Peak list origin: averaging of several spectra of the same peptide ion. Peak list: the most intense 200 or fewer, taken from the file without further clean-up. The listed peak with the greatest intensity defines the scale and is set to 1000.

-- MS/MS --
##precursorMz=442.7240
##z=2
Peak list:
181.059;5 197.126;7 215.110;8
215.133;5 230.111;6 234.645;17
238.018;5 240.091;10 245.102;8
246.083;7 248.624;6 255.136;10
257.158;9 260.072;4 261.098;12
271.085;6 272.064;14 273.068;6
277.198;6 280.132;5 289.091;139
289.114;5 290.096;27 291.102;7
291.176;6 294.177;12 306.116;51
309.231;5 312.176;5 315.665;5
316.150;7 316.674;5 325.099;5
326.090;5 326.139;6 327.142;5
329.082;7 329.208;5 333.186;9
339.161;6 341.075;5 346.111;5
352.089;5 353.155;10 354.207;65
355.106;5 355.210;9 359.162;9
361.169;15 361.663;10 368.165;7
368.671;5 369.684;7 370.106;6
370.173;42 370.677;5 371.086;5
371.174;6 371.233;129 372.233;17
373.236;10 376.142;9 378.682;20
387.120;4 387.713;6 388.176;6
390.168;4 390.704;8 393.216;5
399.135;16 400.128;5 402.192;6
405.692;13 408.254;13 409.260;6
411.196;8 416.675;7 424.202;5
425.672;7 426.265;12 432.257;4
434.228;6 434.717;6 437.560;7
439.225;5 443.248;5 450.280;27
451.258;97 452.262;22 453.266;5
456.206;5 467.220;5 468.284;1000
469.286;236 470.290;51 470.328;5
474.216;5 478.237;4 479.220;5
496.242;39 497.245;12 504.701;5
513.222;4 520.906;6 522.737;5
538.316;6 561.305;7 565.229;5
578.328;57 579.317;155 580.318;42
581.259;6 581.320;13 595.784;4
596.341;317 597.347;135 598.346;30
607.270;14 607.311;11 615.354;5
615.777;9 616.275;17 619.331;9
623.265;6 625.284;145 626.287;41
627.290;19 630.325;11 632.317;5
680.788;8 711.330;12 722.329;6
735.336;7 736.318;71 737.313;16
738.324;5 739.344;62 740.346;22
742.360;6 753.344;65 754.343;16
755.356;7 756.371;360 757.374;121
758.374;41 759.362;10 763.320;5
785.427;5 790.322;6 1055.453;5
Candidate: GAC[+57.0215]QPPVR
Probability: 0.99
Close rivals: nothing close
Modifications: carbamidomethylation on C3; Molecular formula: C36H61N13O11S; Theoretical neutral mass: 883.4334 Da; Matched intensity: 73%
Identified fragments: 468.284 [y4] | 756.371 [y6] | 596.341 [y5] | 469.286 [y4 iso1] | 579.317 [y5-NH3] | 289.091 [b3] | 597.347 [y5 iso1] | 371.233 [y3] | 757.374 [y6 iso1] | 451.258 [y4-NH3] | 354.207 [y3-NH3] | 739.344 [y6-NH3] | 470.290 [y4 iso2] | 580.318 [y5-NH3 iso1] | 370.173 [y6-NH3^2+] | 758.374 [y6 iso2] | 598.346 [y5 iso2] | 450.280 [y4-H2O] | 290.096 [b3 iso1] | 740.346 [y6-NH3 iso1] | 452.262 [y4-NH3 iso1] | 378.682 [y6^2+] | 372.233 [y3 iso1] | 234.645 [y4^2+] | 399.135 [b4-H2O] | 405.692 [y7-NH3^2+] | 581.320 [y5-NH3 iso2] | 261.098 [a3] | 294.177 [int PPV] | 373.236 [y3 iso2] | 257.158 [y2-NH3] | 355.210 [y3-NH3 iso1] | 197.126 [int PV] | 291.102 [b3 iso2] | 271.085 [b3-H2O] | 370.677 [y6-NH3^2+ iso1] | 453.266 [y4-NH3 iso2]

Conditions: Sample from Zea mays. Fragmentation technique: CID.